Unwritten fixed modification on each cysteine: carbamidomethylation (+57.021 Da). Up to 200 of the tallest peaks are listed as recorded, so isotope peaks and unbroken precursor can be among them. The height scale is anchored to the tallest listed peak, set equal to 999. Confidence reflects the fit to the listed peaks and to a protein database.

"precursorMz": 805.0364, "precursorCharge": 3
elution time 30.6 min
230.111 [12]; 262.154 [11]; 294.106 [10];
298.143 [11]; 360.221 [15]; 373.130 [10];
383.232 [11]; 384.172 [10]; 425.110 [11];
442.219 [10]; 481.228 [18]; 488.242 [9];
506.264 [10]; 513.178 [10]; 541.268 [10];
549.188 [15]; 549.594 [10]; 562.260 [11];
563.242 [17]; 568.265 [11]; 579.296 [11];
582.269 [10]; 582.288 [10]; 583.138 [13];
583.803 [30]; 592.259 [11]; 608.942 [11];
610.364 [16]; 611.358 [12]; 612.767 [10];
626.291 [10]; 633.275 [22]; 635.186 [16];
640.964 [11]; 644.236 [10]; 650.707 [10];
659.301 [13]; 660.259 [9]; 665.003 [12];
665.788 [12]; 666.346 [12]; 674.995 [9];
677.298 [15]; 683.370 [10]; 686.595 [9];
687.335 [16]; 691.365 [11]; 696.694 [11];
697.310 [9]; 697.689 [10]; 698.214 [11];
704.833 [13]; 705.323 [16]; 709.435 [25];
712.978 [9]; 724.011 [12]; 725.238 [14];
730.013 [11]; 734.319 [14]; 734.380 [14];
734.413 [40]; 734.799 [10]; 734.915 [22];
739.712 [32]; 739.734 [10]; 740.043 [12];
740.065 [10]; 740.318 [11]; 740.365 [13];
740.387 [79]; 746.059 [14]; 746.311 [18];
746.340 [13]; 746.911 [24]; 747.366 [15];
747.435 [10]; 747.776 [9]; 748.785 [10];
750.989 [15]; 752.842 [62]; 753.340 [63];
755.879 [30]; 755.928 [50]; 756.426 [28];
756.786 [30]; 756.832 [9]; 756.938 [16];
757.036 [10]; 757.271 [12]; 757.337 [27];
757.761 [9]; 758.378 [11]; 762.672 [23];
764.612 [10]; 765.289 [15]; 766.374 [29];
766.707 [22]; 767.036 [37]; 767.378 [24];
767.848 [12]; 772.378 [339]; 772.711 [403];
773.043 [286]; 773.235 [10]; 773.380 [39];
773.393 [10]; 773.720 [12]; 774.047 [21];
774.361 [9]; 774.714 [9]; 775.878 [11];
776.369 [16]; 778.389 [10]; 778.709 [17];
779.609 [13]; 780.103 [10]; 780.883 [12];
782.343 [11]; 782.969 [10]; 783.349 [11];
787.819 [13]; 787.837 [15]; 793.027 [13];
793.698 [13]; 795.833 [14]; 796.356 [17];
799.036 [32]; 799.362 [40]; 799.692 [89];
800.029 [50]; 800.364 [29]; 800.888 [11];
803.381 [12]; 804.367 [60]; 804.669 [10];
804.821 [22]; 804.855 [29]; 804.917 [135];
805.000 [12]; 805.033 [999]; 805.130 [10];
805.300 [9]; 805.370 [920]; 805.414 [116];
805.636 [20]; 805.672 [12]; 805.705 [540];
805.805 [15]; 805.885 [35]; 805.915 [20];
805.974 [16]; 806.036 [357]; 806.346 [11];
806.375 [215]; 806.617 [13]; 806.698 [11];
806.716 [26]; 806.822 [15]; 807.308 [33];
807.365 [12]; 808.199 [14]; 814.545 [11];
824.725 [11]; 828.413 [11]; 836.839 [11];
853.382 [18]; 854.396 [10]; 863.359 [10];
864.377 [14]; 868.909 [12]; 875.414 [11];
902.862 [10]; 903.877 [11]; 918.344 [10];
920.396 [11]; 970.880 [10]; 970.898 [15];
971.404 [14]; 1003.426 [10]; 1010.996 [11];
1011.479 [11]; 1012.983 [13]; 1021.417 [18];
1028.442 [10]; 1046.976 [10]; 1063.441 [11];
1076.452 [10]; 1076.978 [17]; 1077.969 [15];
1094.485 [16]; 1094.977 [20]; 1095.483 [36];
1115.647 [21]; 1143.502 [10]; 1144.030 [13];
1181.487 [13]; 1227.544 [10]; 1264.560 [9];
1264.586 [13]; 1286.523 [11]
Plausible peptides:
#1 KPS[Phospho]GLNGEASKS[Phospho]QEMVHLVNK, probability 95%
Mods: phosphorylation on S3 and phosphorylation on S12
Elemental formula: C95H163N29O38P2S
Monoisotopic mass: 2412.0910 Da
Precursor error: -1.5 ppm
Intensity explained: 46%
Residues the ladder does not order: K1-P2, G4-N6, S12-M15, N20-K21
What each peak is:
360.22 → y3
610.36 → y5
709.44 → y6
1264.59 → y10
740.37 → y12 2+
775.88 → y13 2+
868.91 → y15 2+
1011.00 → y18 2+
1094.49 → y19 2+
677.30 → b6
734.32 → b7
863.36 → b8
1021.42 → b10
970.90 → b17 2+
1076.98 → b19 2+
583.80 → y10-H3PO4 2+
691.37 → y12-H3PO4 2+
659.30 → b6-H2O
1003.43 → b10-H2O
853.38 → b16-H3PO4 2+
772.38 → parent-H3PO4 3+
799.04 → parent-H2O 3+
805.03 → parent 3+
772.71 → parent-H3PO4 3+ isotope
773.04 → parent-H3PO4 3+ 2nd isotope
773.38 → parent-H3PO4 3+ 3rd isotope
805.37 → parent 3+ isotope
971.40 → b17 2+ isotope
1094.98 → y19 2+ isotope
1095.48 → y19 2+ 2nd isotope

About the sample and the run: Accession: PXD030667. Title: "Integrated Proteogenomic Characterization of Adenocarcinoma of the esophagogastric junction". Organism: Homo sapiens. Peptides were produced with trypsin as the protease. Instrument = autoflex.